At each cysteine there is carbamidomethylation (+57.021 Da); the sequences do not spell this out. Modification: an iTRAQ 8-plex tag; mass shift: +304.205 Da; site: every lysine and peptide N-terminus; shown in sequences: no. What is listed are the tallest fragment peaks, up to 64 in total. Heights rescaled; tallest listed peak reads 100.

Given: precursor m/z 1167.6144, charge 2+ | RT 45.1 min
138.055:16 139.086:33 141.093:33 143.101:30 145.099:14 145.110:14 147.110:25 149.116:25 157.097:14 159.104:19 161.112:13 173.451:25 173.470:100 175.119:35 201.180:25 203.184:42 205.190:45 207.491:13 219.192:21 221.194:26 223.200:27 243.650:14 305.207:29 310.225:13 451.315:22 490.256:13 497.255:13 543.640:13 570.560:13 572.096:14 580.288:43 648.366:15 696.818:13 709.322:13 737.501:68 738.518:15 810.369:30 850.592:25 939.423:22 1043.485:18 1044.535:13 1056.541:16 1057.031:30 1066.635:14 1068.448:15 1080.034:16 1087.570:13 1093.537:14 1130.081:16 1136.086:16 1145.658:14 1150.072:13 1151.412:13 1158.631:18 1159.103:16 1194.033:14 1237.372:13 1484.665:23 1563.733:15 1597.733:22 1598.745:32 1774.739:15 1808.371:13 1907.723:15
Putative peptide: KLSETVEETEGNSFR
Reliability: 0.99
Mods: only the fixed ones
Molecular formula: C86[13C]14H164N26[15N]2O35
Precursor error: -7.8 ppm
Bonds covered: 8 of 14
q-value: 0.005
Order not shown by the fragments: S3-V6, G11-F14
Marked peaks: 737.501 is b1+, 580.288 is y5+, 175.119 is y1+, 1598.745 is y14+ M+1, 810.369 is y7+, 850.592 is b2+, 1484.665 is y13+, 1597.733 is y14+, 939.423 is y8+, 1158.631 is precursor-H2O++, 1159.103 is precursor-NH3++, 1068.448 is y9+, 709.322 is y6+

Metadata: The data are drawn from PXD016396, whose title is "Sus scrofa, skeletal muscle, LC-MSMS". The sample was prepared from Sus scrofa domesticus. Experimental condition: run type: fraction series; strain: Duroc x Landrace x Large White crossbred; material: longissimus dorsi skeletal muscle; multiplexed diets: control (1.31% lysine), lysine deficiency (0.83% lysine), lysine rescue, pooled reference; fraction: 8. The protein sample was treated with trypsin for digestion. These are HCD spectra acquired on Orbitrap Fusion.